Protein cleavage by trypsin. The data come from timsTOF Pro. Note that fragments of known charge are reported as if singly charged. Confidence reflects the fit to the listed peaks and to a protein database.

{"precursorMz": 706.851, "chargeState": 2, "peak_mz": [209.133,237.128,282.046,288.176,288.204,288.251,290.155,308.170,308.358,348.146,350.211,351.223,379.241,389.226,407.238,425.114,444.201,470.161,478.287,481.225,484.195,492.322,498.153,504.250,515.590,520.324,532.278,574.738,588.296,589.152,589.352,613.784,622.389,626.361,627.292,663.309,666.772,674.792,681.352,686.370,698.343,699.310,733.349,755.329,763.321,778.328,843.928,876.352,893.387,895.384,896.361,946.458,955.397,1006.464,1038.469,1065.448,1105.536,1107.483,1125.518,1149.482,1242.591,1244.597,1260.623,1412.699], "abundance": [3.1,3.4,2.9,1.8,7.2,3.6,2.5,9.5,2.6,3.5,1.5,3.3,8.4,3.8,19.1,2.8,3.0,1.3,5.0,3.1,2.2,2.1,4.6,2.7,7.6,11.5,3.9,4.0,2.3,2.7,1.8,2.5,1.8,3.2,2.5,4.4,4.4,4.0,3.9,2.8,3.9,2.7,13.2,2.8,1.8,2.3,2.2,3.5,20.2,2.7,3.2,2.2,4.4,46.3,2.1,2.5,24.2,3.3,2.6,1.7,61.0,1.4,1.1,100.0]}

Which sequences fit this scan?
{"AVHVLC[+57.0215]NSEDIR": 0.99}

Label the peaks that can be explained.
288.204 y2, 308.170 b3, 389.226 b4-18, 407.238 b4, 520.324 b5, 532.278 y4, 698.343 parent-17^2+, 733.349 y6, 876.352 y7-17, 893.387 y7, 1006.464 y8, 1105.536 y9, 1107.483 b10-18, 1125.518 b10, 1242.591 y10, 1412.699 parent

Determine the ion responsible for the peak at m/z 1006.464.
mz=1006.464; ion=y8; description=the last 8 residues (LCNSEDIR), charge 1+

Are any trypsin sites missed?
None were missed.

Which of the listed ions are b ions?
b3, b4, b5 and b10.